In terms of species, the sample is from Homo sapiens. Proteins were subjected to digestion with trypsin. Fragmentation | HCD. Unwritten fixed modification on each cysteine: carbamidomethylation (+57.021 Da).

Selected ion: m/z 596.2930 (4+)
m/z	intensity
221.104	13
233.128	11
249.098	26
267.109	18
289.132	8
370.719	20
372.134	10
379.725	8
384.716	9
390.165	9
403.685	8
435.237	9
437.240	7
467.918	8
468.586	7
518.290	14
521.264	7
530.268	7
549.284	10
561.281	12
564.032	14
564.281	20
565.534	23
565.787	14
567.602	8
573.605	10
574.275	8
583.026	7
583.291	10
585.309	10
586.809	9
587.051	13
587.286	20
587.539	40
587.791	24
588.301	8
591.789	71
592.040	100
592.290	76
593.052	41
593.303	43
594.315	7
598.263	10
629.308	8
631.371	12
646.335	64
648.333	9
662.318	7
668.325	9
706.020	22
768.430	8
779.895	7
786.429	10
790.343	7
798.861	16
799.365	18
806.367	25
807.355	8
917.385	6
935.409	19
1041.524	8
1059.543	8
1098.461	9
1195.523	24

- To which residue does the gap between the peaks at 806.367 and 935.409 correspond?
  Measured gap 129.042 versus residue mass 129.043: a match to glutamate (E).

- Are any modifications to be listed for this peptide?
  Negative.

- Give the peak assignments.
  precursor-NH3^4+ (592.040) | precursor-NH3^4+ iso1 (592.290) | precursor-H2O^4+ (591.789) | y5 (646.335) | b2-H2O (249.098) | y6 (806.367) | y9 (1195.523) | y17^3+ (706.020) | y18^4+ iso1 (564.281) | y7 (935.409) | b2 (267.109) | y13^2+ iso1 (799.365) | y13^2+ (798.861) | b4-H2O (518.290) | y18^4+ (564.032) | b5-H2O (631.371) | y4 (549.284) | y9^2+ (598.263) | internal CPN (372.134) | b6 (786.429) | b10-H2O^2+ (585.309) | y16^3+ (668.325) | internal PYE (390.165) | b6-H2O^2+ (384.716) | y8 (1098.461) | y3 (435.237) | y6^2+ (403.685) | b9 (1059.543) | internal CK (289.132) | b9-H2O (1041.524) | b6-H2O (768.430) | y5-NH3 (629.308) | b7^2+ (437.240) | b13-H2O^2+ (779.895) | b9^2+ (530.268) | b10^2+ (594.315) | y13-NH3^2+ (790.343) | y10^2+ (662.318) | b9-H2O^2+ (521.264) | y7-H2O (917.385)

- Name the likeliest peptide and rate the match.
  EHLRIHSGEKPYECPNCKK [99%]